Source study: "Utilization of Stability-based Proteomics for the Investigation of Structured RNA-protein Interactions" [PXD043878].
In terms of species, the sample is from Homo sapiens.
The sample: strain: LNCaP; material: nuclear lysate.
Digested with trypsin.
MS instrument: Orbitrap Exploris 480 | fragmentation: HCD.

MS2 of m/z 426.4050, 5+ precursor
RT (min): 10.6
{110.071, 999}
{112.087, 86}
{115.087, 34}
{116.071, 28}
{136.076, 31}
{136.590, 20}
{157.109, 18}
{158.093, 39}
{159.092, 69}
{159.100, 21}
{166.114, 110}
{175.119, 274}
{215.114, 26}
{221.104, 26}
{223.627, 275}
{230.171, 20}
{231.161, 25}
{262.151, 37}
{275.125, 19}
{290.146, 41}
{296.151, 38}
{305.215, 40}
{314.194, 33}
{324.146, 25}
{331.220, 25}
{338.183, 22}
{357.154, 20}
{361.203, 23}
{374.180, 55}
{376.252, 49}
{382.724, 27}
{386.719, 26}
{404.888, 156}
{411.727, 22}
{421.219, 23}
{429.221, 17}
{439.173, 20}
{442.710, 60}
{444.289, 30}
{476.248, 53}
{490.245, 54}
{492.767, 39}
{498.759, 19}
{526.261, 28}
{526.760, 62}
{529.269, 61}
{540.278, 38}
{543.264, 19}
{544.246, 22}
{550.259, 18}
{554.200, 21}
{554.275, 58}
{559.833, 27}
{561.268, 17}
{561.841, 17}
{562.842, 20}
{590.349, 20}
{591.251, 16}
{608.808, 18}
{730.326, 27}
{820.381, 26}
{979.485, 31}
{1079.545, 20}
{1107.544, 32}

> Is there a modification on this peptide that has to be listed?
Yes, a TMTpro tag on the N-terminus.

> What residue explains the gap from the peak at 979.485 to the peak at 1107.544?
The residue matching the gap of 128.059 is glutamine (Q), residue mass 128.059.

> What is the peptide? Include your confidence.
#1 (tmtpro)-RMEEEQHHWDDRR - almost certain

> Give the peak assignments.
[(175.119, "y1"), (331.220, "y2"), (166.114, "y2^2"), (223.627, "y3^2"), (374.180, "y5^2"), (442.710, "y6^2"), (231.161, "b1^2"), (361.203, "b3^2"), (979.485, "b5"), (490.245, "b5^2"), (1107.544, "b6"), (554.275, "b6^2"), (157.109, "y1-18"), (158.093, "y1-17"), (314.194, "y2-17"), (429.221, "y3-17"), (215.114, "y3-17^2"), (543.264, "y4-18"), (544.246, "y4-17"), (730.326, "y5-17"), (1079.545, "a6"), (275.125, "int HH"), (296.151, "int HW-28"), (324.146, "int HW"), (439.173, "int HWD"), (554.200, "int HWDD"), (110.071, "imm. H"), (112.087, "imm. R-17"), (159.092, "imm. W"), (305.215, "cleaved tag")]